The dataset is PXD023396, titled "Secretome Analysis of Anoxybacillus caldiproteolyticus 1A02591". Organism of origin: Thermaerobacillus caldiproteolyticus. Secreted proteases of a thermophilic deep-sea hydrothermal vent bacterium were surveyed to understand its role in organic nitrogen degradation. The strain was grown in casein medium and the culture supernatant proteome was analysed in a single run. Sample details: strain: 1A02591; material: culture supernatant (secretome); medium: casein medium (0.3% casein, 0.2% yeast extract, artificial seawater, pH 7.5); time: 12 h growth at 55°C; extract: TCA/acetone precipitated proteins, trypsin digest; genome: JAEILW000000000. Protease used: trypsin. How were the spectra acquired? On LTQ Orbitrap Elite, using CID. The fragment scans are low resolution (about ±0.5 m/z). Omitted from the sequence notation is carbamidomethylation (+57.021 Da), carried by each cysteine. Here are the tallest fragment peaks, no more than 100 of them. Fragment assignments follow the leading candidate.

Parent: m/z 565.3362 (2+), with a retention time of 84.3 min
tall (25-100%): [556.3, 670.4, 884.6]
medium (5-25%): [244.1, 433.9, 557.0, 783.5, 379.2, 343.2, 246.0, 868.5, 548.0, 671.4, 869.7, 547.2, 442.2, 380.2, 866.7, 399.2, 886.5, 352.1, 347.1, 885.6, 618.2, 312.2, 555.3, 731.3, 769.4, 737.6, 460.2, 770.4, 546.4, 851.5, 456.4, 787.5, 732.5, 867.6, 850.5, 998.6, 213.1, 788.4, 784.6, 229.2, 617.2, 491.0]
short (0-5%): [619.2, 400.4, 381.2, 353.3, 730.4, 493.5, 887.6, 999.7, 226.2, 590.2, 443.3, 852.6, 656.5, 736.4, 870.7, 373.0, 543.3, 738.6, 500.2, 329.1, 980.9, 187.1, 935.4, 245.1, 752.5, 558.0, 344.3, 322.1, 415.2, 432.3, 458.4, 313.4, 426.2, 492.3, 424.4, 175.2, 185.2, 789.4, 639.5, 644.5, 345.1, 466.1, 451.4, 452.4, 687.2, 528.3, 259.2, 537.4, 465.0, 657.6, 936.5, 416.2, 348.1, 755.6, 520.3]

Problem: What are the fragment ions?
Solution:
- 244.1: y(2)
- 343.2: y(3)
- 456.4: y(4)
- 670.4: y(6)
- 783.5: y(7)
- 884.6: y(8)
- 998.6: y(9)
- 246.0: b(2)
- 347.1: b(3)
- 460.2: b(4)
- 787.5: b(7)
- 886.5: b(8)
- 433.9: y(8)-18^2
- 329.1: b(3)-18
- 442.2: b(4)-18
- 543.3: b(5)-18
- 769.4: b(7)-18
- 868.5: b(8)-18
- 556.3: prec-18^2
- 671.4: y(6)+i
- 784.6: y(7)+i
- 885.6: y(8)+i
- 887.6: b(8)+i
- 999.7: y(9)+i

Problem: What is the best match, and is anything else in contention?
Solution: MNTITILVPK - very high

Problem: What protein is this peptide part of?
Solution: Pullulanase (HNR31_000609, A0A7V9Z4E6), residues 15 to 24.

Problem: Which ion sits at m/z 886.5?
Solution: Ion: b(8). m/z: 886.5. Corresponds to the first 8 residues (MNTITILV), charge 1+.

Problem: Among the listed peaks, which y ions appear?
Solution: y2, y3, y4, y6, y7, y8 and y9.